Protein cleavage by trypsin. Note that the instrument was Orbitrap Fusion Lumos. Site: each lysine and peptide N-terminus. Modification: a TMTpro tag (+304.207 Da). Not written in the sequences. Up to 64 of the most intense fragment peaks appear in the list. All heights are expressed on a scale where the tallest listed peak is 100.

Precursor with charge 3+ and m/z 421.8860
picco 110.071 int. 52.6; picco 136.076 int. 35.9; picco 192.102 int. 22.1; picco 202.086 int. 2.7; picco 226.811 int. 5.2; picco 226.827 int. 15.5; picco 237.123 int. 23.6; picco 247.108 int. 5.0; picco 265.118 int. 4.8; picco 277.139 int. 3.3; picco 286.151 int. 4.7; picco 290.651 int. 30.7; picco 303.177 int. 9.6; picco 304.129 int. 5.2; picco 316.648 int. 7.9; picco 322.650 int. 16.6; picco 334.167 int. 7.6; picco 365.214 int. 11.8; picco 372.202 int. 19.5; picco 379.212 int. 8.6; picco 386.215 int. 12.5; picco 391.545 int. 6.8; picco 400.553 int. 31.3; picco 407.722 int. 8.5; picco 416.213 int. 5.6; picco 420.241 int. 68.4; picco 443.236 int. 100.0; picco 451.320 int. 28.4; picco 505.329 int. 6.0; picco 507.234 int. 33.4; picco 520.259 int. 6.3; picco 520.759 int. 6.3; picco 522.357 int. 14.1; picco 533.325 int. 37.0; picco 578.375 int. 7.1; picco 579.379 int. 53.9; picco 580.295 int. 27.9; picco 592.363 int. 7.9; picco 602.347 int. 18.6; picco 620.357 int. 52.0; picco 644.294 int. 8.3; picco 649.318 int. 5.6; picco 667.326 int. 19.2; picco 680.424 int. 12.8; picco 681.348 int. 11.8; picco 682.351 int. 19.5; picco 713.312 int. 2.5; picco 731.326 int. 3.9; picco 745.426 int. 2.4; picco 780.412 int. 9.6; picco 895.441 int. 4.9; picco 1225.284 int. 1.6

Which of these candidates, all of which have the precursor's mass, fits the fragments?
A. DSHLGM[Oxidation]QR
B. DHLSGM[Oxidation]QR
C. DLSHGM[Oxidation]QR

Option C.

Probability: 99%
What each peak is:
y2 303.18
y4 507.23
y5 644.29
y5++ 322.65
y6 731.33
b1 420.24
b2 533.33
b3 620.36
b4++ 379.21
b5++ 407.72
y2-NH3 286.15
y3-CH4SO 386.22
y4-CH4SO 443.24
y5-CH4SO 580.30
y5-CH4SO++ 290.65
y6-CH4SO 667.33
y6-H2O 713.31
y7-CH4SO 780.41
b3-H2O 602.35
a2 505.33
a3 592.36
precursor-CH4SO+++ 400.55
precursor-NH3+++ 416.21
imm(H) 110.07